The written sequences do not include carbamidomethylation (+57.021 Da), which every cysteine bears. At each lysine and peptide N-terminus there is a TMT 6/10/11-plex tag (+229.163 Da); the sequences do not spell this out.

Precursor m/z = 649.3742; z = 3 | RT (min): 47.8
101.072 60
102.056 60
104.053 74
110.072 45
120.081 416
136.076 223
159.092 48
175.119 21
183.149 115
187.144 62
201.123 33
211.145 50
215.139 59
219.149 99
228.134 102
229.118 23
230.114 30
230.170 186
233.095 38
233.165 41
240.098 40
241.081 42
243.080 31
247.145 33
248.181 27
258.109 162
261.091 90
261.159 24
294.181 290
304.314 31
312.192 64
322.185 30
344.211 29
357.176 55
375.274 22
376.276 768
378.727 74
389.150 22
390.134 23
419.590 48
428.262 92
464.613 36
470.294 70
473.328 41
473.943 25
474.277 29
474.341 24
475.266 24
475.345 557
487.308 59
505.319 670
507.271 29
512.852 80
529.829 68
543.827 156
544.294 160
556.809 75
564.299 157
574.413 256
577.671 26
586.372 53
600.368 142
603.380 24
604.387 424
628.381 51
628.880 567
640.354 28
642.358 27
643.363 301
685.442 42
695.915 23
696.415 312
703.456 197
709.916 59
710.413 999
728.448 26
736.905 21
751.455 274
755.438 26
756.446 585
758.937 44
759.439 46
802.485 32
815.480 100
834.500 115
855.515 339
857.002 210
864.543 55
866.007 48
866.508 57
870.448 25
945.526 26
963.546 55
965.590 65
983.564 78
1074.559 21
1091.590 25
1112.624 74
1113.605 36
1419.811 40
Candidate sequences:
#1 AQDVLVQEMEVVK | very strong
Mods: only the fixed ones
Chemical formula: C80[13C]8H150N18[15N]2O26S
Precursor error: +2.5 ppm
Matched intensity: 33%
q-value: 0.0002
Protein's organism: Rattus norvegicus
Order not fixed by the main ion series: A1-D3
Peak assignments:
  376.276 y1
  475.345 y2
  574.413 y3
  703.456 y4
  834.500 y5
  963.546 y6
  1091.590 y7
  544.294 b3
  643.363 b4
  756.446 b5
  855.515 b6
  1112.624 b8
  685.442 y4-H2O
  945.526 y6-H2O
  728.448 a5
  357.176 internal VQE
  389.150 internal QEM
  390.134 internal EME
  101.072 imm. Q
  102.056 imm. E
  104.053 imm. M
  230.170 intact tag

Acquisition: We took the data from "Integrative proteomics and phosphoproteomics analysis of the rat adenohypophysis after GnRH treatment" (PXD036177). Species sampled: Rattus norvegicus. Experimental condition: material: adenohypophysis; multiplexed conditions: negative control and GnRH (gonadorelin) treated. Enzymatic digestion was performed using trypsin. Precursors were fragmented using HCD; instrument: Q Exactive HF.